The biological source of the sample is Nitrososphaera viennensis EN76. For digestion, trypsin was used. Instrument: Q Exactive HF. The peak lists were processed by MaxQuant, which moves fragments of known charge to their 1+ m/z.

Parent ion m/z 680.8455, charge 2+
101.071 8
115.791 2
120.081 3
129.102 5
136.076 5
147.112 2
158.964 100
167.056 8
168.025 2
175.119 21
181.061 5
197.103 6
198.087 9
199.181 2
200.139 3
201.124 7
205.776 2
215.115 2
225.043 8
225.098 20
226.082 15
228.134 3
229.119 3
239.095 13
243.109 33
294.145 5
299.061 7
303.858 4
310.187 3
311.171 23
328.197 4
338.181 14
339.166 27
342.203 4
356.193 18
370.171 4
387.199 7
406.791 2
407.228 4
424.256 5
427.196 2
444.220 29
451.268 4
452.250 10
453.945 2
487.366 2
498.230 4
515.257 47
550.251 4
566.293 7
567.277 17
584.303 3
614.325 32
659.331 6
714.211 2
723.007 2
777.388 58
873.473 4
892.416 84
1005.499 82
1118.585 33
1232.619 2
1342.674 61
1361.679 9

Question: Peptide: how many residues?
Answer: Peptide length = 12 residues.

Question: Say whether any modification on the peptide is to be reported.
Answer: No, none to report.

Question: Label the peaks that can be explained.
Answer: a(1) (101.071), Imm-Y (136.076), y(1) (175.119), NI-CO internal (200.139), LD-CO internal (201.124), a(2) (215.115), b(2)-H2O (225.098), b(2)-NH3 (226.082), NI internal (228.134), LD internal (229.119), b(2) (243.109), a(3) (328.197), b(3)-H2O (338.181), b(3)-NH3 (339.166), ILD internal (342.203), b(3) (356.193), y(3)-NH3 (370.171), y(3) (387.199), y(4)-NH3 (427.196), y(4) (444.220), b(4)-H2O (451.268), b(4)-NH3 (452.250), y(5)-NH3 (498.230), y(5) (515.257), b(5)-H2O (566.293), b(5)-NH3 (567.277), b(5) (584.303), y(6) (614.325), y(7) (777.388), y(8) (892.416), y(9) (1005.499), y(10) (1118.585), y(11) (1232.619)

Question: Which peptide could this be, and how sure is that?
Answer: QNILDYVAGPDR
Assignment confidence: confident
Lower-ranked matches: none

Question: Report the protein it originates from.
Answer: Putative Fe-S oxidoreductase (NVIE_029130, A0A060HPY4), residues 158 to 169.